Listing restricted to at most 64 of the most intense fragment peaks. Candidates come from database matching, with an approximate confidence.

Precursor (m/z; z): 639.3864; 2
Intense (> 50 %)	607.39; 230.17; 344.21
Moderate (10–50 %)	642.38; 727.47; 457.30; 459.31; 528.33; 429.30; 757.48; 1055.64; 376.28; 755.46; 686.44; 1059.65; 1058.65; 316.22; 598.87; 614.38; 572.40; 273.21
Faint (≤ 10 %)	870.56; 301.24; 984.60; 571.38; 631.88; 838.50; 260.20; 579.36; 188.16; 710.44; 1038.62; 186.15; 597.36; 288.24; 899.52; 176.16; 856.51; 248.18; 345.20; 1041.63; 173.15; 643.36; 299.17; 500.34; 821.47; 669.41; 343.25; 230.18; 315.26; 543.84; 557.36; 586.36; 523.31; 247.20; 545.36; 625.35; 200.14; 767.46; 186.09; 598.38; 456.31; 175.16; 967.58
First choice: (+229.16)-NIANIM(+15.99)K(+229.16)
ID confidence: 99%
Monoisotopic mass: 1276.7579 Da | Share of listed intensity explained: 73% | Bond coverage: 6 of 6 | Order taken from the database: none
Peak labels: 607.39 (parent-CH4SO^2), 230.17 (cleaved tag), 344.21 (b(1)), 642.38 (b(4)), 727.47 (a(5)), 457.30 (b(2)), 459.31 (y(2)-CH4SO), 528.33 (b(3)), 429.30 (a(2)), 757.48 (y(5)-CH4SO), 376.28 (y(1)), 755.46 (b(5)), 686.44 (y(4)-CH4SO), 316.22 (a(1)), 614.38 (a(4)), 572.40 (y(3)-CH4SO), 870.56 (y(6)-CH4SO), 838.50 (b(6)-CH4SO), 299.17 (internal-IAN), 500.34 (a(3)), 821.47 (y(5)), 523.31 (y(2)), 625.35 (b(4)-NH3)

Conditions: The sample is from Rattus norvegicus. The sample: material: whole brain. Digestion of the proteins employed trypsin. The instrument in this experiment was Orbitrap Fusion; ions were fragmented by HCD.